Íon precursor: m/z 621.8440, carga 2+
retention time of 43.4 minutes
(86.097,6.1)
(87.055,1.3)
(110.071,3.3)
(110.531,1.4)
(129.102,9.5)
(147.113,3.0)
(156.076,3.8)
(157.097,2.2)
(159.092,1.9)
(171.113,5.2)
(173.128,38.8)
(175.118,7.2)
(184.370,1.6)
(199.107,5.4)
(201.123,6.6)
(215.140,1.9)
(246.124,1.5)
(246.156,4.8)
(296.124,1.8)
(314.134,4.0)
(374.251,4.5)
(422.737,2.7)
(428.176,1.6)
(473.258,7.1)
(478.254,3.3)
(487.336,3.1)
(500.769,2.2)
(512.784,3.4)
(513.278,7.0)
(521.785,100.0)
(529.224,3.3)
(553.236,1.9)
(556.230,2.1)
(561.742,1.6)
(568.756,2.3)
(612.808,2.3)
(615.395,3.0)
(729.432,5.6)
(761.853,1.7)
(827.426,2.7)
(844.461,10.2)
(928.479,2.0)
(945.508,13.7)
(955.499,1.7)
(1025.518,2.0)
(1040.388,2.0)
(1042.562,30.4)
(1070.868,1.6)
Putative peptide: SIPTDNQIKAR (99%)
Modifications: none | Calculated monoisotopic mass: 1241.6728 Da | Precursor mass error: +0.5 ppm | Explained intensity: 80% | Protein match: NAD(P)H dehydrogenase [quinone] 1 (NQO1, P15559)
Peak labels:
- 86.10: L/I immonium
- 87.06: N immonium
- 171.11: internal PT-CO
- 173.13: a2
- 175.12: y1
- 199.11: internal PT
- 201.12: b2
- 246.16: y2
- 296.12: internal PTD-H2O
- 314.13: internal PTD
- 374.25: y3
- 422.74: y7^2
- 428.18: internal PTDN
- 473.26: y8^2
- 487.34: y4
- 512.78: y9-H2O^2
- 521.79: y9^2
- 615.40: y5
- 729.43: y6
- 844.46: y7
- 928.48: y8-NH3
- 945.51: y8
- 1042.56: y9

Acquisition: Species in the dataset: Homo sapiens and Mus musculus. Protease: trypsin. Analysis was carried out on Q Exactive.